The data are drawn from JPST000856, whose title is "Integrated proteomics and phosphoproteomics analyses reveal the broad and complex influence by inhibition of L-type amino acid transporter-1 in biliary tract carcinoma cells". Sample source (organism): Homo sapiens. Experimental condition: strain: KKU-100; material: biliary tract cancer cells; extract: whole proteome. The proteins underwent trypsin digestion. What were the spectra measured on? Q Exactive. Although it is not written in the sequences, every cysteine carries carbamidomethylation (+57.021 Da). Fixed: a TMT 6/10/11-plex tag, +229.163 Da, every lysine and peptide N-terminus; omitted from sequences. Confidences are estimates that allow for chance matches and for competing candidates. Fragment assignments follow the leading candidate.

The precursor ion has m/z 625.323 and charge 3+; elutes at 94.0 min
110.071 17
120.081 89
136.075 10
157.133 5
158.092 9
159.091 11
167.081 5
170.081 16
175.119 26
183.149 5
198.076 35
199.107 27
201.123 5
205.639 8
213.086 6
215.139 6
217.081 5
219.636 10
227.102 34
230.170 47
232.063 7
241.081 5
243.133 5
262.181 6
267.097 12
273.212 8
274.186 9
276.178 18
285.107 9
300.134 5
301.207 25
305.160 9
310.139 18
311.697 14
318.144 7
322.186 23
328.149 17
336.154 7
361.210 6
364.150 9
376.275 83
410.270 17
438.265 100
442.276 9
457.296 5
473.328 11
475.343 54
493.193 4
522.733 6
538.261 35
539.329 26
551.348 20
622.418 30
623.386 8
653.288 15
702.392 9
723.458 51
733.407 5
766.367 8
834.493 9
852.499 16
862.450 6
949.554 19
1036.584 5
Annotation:
m/z 110.071: Imm-H
m/z 120.081: Imm-F
m/z 158.092: y1-NH3
m/z 175.119: y1
m/z 219.636: b2 2+
m/z 230.170: cleaved tag
m/z 273.212: a1
m/z 276.178: b3 2+
m/z 301.207: b1
m/z 305.160: y2-NH3
m/z 311.697: b4 2+
m/z 318.144: y5-H2O 2+
m/z 322.186: y2
m/z 364.150: SEF internal
m/z 410.270: a2
m/z 438.265: b2
m/z 538.261: y4
m/z 551.348: b3
m/z 653.288: y5
m/z 766.367: y6
Sequence: AHLALEEDLN[Deamidated]SEFR [very strong]
Molecular formula: C79[13C]4H129N20[15N]O28 | Calculated mass: 1872.9420 Da | From protein: Transcriptional regulator ATRX (ATRX, P46100) | Neutral mass: 1872.947 Da | Stretches of unproven order: L5-D8, S11-E12